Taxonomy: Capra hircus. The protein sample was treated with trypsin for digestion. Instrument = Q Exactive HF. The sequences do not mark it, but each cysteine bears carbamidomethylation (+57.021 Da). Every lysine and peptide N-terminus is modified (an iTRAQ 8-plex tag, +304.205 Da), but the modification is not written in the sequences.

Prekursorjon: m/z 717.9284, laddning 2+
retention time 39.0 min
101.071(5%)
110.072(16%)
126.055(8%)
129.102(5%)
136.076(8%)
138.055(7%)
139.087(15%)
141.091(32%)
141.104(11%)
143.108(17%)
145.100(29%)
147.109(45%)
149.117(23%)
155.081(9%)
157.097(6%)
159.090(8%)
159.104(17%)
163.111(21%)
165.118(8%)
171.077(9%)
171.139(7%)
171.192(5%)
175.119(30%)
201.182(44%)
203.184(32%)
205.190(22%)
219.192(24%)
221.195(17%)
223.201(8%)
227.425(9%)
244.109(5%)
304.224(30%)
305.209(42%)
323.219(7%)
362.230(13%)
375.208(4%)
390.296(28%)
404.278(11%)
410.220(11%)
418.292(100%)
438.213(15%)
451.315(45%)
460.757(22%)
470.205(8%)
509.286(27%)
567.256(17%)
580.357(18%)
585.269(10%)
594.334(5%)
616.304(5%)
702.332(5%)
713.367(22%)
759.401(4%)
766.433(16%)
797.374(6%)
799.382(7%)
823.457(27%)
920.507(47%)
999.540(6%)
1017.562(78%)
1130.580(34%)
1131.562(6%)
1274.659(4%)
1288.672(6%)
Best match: LPPGWEK (very strong, 99%)
PTMs: only the fixed ones
Calculated monoisotopic mass: 1433.8492 Da
Precursor error: -4.8 ppm
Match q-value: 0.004
Order taken from the database: none
Annotated peaks: 451.315: y1 +K, 580.357: y2 +E, 766.433: y3 +W, 823.457: y4 +G, 920.507: y5 +P, 460.757: y5++, 1017.562: y6 +P, 509.286: y6++, 418.292: b1 +L, 999.540: y6-H2O, 390.296: a1, 438.213: int(PPGW), 567.256: int(PPGWE), 159.090: Imm-W, 305.209: intact tag